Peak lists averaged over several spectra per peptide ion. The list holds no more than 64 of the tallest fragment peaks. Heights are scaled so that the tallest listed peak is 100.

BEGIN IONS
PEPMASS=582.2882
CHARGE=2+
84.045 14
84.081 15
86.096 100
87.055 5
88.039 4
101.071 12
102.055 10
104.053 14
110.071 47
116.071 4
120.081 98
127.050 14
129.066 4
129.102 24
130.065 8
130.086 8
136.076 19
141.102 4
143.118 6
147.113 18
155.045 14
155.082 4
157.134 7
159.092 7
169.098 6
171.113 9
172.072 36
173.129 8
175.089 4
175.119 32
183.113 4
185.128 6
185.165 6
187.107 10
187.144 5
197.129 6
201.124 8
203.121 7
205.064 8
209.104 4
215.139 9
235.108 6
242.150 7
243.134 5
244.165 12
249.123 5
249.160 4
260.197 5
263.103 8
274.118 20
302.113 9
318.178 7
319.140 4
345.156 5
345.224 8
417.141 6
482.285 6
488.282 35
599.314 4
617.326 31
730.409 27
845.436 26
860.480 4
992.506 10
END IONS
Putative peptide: GNFDLEGLE[Methyl]R
Probability: 99%
Modified residues: methylation on E9
Formula: C50H78N14O18
Intensity explained: 58%
Backbone bonds with an ion: 7 of 9
Organism: Escherichia coli
Order taken from the database: G1-N2, G7-L8
Peak labels: y1 at 175.119, y2 at 318.178, y4 at 488.282, y5 at 617.326, y6 at 730.409, y7 at 845.436, y8 at 992.506, b2 at 172.072, b3 at 319.140, y5-H2O at 599.314, b2-NH3 at 155.045, b3-NH3 at 302.113, b4-NH3 at 417.141, int GL-CO at 143.118, int GL at 171.113, int LE-CO at 215.139, int FD-CO at 235.108, int LE at 243.134, int FD at 263.103, Imm-E-H2O at 84.045, Imm-L/I at 86.096, Imm-N at 87.055, Imm-D at 88.039, Imm-E at 102.055, Imm-F at 120.081

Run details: Sample species: Escherichia coli. Fragmentation type: HCD.